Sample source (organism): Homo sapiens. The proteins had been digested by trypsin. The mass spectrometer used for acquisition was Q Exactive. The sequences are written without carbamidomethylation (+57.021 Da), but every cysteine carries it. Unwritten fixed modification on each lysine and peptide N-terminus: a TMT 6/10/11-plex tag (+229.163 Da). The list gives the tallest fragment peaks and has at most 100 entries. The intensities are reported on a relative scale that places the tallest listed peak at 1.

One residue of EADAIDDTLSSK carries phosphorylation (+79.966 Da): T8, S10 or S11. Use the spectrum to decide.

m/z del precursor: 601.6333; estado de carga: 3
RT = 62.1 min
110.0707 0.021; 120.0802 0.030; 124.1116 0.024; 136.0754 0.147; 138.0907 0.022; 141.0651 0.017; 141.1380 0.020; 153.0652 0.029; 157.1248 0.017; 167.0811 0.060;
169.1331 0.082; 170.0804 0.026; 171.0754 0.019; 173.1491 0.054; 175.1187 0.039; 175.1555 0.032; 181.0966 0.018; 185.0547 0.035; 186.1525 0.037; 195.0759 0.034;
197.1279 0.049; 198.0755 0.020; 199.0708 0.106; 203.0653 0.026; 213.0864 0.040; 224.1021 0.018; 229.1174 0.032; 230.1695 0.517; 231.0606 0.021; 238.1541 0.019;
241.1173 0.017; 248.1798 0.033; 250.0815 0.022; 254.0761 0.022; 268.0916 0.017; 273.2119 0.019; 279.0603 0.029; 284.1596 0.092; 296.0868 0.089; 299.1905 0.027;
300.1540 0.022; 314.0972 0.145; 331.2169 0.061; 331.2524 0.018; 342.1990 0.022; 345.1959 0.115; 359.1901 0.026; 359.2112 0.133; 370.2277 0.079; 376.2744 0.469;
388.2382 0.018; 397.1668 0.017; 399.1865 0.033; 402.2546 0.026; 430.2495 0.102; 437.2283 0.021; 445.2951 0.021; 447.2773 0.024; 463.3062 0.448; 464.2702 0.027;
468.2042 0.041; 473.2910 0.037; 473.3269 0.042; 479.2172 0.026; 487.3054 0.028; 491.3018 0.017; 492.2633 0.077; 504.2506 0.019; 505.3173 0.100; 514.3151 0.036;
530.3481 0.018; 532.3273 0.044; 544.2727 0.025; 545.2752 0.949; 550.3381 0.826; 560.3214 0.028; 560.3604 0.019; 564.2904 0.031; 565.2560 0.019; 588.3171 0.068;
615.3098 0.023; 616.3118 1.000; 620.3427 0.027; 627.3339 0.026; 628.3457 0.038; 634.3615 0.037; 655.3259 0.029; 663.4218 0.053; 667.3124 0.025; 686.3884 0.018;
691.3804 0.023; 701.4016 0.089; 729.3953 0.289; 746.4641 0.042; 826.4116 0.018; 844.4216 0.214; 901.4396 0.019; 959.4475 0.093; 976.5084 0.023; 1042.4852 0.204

So it is T8: EADAIDDT(+79.97)LSSK. With the modification on T8 there is a fit to y3 at 550.3381 and y4 at 663.4218; with it on S10 there is not. The site that agrees with y2 at 463.3062, y3 at 550.3381 and y4 at 663.4218 is T8 and not S11.

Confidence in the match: near certain, 99%
Labelled peaks: 616.3118 b4 | 545.2752 b3 | 550.3381 y3 | 230.1695 tag ion | 376.2744 y1 | 463.3062 y2 | 729.3953 b5 | 844.4216 b6 | 1042.4852 b8-H3PO4 | 359.2112 b1 | 430.2495 b2 | 959.4475 b7 | 701.4016 a5 | 588.3171 a4 | 331.2169 a1 | 663.4218 y4 | 532.3273 y3-H2O | 746.4641 y5-H3PO4 | 229.1174 internal ID | 203.0653 internal DD-CO | 402.2546 a2 | 976.5084 y7-H3PO4 | 300.1540 internal DAI | 231.0606 internal DD | 445.2951 y2-H2O | 826.4116 b6-H2O